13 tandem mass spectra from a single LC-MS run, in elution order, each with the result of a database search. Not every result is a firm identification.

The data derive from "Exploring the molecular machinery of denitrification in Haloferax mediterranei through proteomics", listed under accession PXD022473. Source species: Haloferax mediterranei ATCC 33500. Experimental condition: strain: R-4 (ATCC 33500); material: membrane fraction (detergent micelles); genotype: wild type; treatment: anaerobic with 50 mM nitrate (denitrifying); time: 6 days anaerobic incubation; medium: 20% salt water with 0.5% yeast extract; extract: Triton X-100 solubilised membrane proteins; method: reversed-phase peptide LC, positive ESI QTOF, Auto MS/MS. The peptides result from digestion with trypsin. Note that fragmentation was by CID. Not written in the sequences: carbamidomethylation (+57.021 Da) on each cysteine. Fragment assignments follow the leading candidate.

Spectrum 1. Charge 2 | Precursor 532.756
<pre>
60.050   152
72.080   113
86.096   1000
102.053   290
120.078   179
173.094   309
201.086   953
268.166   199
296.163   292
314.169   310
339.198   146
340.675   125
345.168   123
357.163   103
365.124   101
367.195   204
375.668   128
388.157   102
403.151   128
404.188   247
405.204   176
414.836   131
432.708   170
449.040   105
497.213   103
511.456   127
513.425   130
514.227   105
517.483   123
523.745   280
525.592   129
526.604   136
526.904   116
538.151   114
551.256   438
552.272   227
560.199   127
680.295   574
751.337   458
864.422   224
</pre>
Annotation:
ion	m/z
y4	404.188
y5	551.256
y6	680.295
y7	751.337
y8	864.422
y8++	432.708
b2	201.086
b3	314.169
b3-H2O	296.163
b4-H2O	367.195
a1	102.053
a2	173.094
prec-H2O++	523.745
L/I immonium	86.096
F immonium	120.078
Call: EALAEFDGGR
Reliability: 0.99

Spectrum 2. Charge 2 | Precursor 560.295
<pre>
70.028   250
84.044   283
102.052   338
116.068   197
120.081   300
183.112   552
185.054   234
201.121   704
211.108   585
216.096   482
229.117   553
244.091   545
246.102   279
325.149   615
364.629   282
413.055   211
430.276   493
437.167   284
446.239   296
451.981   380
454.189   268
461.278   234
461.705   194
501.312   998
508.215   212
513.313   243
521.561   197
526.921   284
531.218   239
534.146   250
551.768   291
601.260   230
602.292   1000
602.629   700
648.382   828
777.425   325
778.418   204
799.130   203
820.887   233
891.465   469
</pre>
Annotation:
ion	m/z
y4	430.276
y5	501.312
y6	648.382
y7	777.425
y8	891.465
y8++	446.239
b2	229.117
b2-H2O	211.108
b3-H2O	325.149
b4-H2O	454.189
b5-H2O	601.260
a2	201.121
int NE-CO	216.096
int NE	244.091
E-H2O immonium	84.044
F immonium	120.081
Call: EVNEFAAALR
Reliability: 0.99

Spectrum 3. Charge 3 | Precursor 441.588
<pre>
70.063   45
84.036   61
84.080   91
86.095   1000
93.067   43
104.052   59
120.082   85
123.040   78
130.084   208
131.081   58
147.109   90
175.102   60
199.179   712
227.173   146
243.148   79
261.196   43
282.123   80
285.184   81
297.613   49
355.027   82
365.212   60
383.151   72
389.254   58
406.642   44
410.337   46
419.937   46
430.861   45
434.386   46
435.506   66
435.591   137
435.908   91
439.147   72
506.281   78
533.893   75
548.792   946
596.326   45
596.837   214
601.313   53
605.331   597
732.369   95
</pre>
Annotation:
ion	m/z
y3	365.212
y9++	548.792
y10++	605.331
b2	227.173
y1-NH3	130.084
y10-H2O++	596.326
b9-H2O++	506.281
a2	199.179
prec-H2O+++	435.591
prec-NH3+++	435.908
P immonium	70.063
K-NH3 immonium	84.080
L/I immonium	86.095
F immonium	120.082
Call: LLTTRPFEAFK
Reliability: 0.85
Runners-up: none of these, 0.15

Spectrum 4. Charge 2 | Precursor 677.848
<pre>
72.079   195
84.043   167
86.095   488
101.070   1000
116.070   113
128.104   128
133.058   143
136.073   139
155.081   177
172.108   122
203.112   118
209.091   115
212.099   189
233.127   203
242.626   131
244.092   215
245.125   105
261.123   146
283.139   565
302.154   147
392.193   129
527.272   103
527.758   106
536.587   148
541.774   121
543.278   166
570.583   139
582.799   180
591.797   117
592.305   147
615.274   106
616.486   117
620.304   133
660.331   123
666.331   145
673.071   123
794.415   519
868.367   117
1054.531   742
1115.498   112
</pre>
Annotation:
ion	m/z
y6	794.415
y8	1054.531
y9++	591.797
y9-H2O++	582.799
b2-H2O	155.081
b3-H2O	283.139
int PFFVE	620.304
V immonium	72.079
Q immonium	101.070
Y immonium	136.073
Call: ATQPYPFFVER
Reliability: 0.90

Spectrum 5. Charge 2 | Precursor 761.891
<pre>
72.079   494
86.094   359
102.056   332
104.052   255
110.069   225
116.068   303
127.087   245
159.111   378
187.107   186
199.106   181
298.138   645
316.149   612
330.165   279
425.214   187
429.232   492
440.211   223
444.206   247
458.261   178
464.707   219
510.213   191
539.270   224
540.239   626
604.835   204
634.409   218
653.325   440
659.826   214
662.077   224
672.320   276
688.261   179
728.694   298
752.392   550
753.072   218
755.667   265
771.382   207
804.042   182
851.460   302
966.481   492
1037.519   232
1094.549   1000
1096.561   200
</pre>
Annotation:
ion	m/z
y3	425.214
y4	540.239
y5	653.325
y6	752.392
y7	851.460
y8	966.481
y9	1037.519
y10	1094.549
b2	187.107
b3	316.149
b4	429.232
b7	672.320
b8	771.382
y10-NH3++	539.270
y12-H2O++	659.826
b3-H2O	298.138
a2	159.111
int SEL	330.165
V immonium	72.079
L/I immonium	86.094
E immonium	102.056
Call: VSELGADVVLDYSR
Reliability: 0.99

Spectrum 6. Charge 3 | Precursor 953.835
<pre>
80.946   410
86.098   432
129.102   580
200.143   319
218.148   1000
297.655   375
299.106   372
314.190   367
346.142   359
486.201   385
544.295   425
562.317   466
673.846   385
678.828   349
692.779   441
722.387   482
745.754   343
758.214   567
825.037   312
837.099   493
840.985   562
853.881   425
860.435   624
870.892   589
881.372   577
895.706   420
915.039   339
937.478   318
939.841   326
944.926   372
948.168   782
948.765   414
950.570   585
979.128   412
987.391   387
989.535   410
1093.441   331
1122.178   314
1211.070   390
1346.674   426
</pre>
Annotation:
ion	m/z
y2	218.148
y8	860.435
y10++	544.295
y13	1346.674
y13++	673.846
y1-H2O	129.102
prec-NH3+++	948.168
L/I immonium	86.098
Call: YGVEMRPLVVNLAASGDVKPSDITEAK
Reliability: 0.60
Runners-up: none of these, 0.40

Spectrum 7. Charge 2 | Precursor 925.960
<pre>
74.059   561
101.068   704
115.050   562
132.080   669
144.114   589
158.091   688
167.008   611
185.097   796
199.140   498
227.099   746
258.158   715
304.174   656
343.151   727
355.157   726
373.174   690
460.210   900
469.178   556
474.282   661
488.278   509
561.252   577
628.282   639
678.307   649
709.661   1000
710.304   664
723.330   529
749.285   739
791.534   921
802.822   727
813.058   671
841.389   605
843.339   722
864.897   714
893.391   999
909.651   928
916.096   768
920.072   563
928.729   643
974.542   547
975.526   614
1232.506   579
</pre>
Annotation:
ion	m/z
y3	474.282
y8	974.542
b4	373.174
b6	561.252
y1-NH3	158.091
b4-H2O	355.157
a1	74.059
Call: TPSSSTGMQQLTSAWLR
Reliability: 0.90

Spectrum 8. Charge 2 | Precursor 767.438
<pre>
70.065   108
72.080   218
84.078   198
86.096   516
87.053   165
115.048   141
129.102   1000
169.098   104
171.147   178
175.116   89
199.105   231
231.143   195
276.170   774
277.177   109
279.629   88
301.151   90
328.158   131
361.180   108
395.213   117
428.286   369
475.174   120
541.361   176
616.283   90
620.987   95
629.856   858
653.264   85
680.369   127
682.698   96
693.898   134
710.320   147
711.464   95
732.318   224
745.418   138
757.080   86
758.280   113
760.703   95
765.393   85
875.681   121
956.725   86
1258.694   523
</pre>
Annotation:
ion	m/z
y4	428.286
y5	541.361
y7	711.464
y12	1258.694
y12++	629.856
y13++	693.898
b2	276.170
y1-H2O	129.102
int PT	199.105
P immonium	70.065
L/I immonium	86.096
Call: FKPTSFDGIIPALK
Reliability: 0.90

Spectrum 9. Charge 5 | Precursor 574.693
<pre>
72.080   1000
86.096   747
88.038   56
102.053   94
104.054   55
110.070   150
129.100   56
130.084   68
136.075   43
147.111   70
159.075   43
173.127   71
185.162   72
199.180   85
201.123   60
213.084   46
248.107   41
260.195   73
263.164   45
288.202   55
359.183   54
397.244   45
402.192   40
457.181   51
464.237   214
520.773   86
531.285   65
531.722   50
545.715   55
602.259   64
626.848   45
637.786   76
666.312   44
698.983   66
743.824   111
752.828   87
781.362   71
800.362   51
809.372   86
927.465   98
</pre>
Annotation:
ion	m/z
y1	147.111
y2	260.195
y8	927.465
y8++	464.237
y9++	520.773
y11++	626.848
b14++	752.828
b15++	809.372
y1-H2O	129.100
y1-NH3	130.084
b10-H2O++	545.715
b11-H2O++	602.259
b12-H2O++	637.786
b14-H2O++	743.824
b15-H2O++	800.362
a1	102.053
int HGFD	457.181
V immonium	72.080
L/I immonium	86.096
D immonium	88.038
H immonium	110.070
Call: EEGFHGAQDHLAPDLVIIPNHGFDLK
Reliability: 0.60
Runners-up: none of these, 0.40

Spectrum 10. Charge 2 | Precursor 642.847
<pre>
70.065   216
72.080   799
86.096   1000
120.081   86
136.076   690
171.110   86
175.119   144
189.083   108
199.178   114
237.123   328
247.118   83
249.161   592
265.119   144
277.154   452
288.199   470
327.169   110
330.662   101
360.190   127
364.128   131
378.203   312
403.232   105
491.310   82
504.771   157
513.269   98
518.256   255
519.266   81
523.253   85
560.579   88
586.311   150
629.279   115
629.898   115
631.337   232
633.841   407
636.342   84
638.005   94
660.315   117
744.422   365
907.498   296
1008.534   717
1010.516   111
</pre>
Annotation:
ion	m/z
y1	175.119
y2	288.199
y3	403.232
y4	518.256
y5	631.337
y6	744.422
y7	907.498
y8	1008.534
y8++	504.771
y9++	586.311
b2	277.154
b3	378.203
b3-H2O	360.190
b4-H2O	523.253
b5-H2O	636.342
a2	249.161
prec-H2O++	633.841
int YT-CO	237.123
int YT	265.119
L/I immonium	86.096
Y immonium	136.076
Call: LYTYLLDDLR
Reliability: 0.99

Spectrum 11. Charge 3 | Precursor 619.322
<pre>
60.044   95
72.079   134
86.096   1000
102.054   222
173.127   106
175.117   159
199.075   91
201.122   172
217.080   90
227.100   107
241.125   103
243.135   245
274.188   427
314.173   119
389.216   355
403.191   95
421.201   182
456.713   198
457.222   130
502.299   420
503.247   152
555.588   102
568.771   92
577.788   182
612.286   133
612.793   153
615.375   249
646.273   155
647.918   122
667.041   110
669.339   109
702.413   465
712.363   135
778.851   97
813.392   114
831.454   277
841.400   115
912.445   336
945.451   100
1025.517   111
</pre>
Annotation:
ion	m/z
y1	175.117
y2	274.188
y3	389.216
y4	502.299
y5	615.375
y6	702.413
y7	831.454
b6	712.363
b7	841.400
b7++	421.201
b8	912.445
b9	1025.517
b10++	577.788
b11-NH3++	612.793
b12-NH3++	669.339
a1	60.044
int SL-CO	173.127
int SL	201.122
int ES	217.080
int EP	227.100
int EL	243.135
int LEA	314.173
V immonium	72.079
L/I immonium	86.096
E immonium	102.054
Call: SREPELEALESLLDVR
Reliability: 0.90

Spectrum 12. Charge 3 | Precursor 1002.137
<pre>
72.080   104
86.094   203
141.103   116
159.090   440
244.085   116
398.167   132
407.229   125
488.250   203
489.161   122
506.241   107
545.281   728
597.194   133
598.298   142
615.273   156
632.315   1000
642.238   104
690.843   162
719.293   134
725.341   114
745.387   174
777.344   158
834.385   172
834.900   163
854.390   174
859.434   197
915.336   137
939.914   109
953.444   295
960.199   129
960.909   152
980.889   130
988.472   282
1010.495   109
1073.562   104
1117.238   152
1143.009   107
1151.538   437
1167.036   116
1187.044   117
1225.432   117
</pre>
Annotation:
ion	m/z
y4	488.250
y5	545.281
y6	632.315
y7	745.387
y8	859.434
y9	988.472
y10	1151.538
y13++	777.344
b4	398.167
b7	725.341
b8	854.390
b9	953.444
b10	1010.495
y6-NH3	615.273
V immonium	72.080
L/I immonium	86.094
W immonium	159.090
Call: NPDAVLDEVGLADAADTWYENLSGGQQR
Reliability: 0.90

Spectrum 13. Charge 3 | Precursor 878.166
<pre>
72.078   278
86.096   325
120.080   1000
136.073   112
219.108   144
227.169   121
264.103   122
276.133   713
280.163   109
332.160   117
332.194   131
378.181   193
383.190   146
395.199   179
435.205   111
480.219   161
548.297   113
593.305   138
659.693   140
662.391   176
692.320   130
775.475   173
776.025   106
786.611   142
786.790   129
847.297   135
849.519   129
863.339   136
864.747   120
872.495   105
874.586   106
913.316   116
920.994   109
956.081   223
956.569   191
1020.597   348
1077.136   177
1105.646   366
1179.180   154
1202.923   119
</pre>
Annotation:
ion	m/z
y6	662.391
y7	775.475
y17++	956.081
y18++	1020.597
y19++	1077.136
y20++	1105.646
y21++	1179.180
b3	276.133
b5	480.219
b6	593.305
b17-NH3++	920.994
prec-NH3+++	872.495
int PFS	332.160
L/I immonium	86.096
F immonium	120.080
Call: AGFFGIETLFGIHILQLLPFSIAK
Reliability: 0.90